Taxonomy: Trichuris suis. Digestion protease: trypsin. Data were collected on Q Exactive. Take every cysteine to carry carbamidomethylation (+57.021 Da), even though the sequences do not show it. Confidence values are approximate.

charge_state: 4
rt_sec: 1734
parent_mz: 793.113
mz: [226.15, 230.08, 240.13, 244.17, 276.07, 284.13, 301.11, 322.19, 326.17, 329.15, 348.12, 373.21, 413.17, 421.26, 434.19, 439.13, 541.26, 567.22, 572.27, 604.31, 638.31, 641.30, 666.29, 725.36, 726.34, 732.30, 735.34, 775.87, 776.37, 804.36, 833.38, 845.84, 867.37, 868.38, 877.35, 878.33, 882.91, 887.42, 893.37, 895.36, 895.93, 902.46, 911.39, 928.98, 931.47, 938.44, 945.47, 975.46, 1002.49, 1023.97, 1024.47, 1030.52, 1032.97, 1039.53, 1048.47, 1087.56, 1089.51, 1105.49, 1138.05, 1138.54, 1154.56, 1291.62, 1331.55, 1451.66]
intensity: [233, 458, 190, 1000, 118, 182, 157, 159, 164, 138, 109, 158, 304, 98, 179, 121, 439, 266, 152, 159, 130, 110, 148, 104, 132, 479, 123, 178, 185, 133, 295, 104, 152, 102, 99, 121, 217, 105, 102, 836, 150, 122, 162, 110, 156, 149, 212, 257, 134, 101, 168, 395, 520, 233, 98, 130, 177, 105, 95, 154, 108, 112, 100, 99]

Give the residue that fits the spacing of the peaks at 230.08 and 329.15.
The peaks are 99.07 apart, matching valine (V) with residue mass 99.07.

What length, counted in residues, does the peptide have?
27 residues in total.

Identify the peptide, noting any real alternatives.
DNVKDCYPLDGQVDVCHDHGQICSLPK
ID confidence: 0.90

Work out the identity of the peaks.
y_2-H2O: 226.15
b_2: 230.08
y_2: 244.17
DC internal: 276.07
DGQ internal: 301.11
PLD internal: 326.17
b_3: 329.15
DCY internal: 439.13
KDCY internal: 567.22
b_5: 572.27
y_5: 604.31
y_12²⁺: 726.34
b_6: 732.30
y_13²⁺: 775.87
y_13²⁺ 13C: 776.37
y_14²⁺: 833.38
a_7: 867.37
b_7-H2O: 877.35
b_7-NH3: 878.33
y_15²⁺: 882.91
b_7: 895.36
y_17²⁺: 975.46
y_18-H2O²⁺: 1023.97
y_18-H2O²⁺ 13C: 1024.47
y_18²⁺: 1032.97
y_9: 1039.53
y_19²⁺: 1089.51
b_9: 1105.49
y_10: 1154.56
y_11: 1291.62
y_12: 1451.66

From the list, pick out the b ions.
b2, b3, b5, b6, b7 and b9.

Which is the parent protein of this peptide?
Uncharacterized protein (M513_10152, A0A085LVK4), residues 92 to 118 (shared; other genes: 1).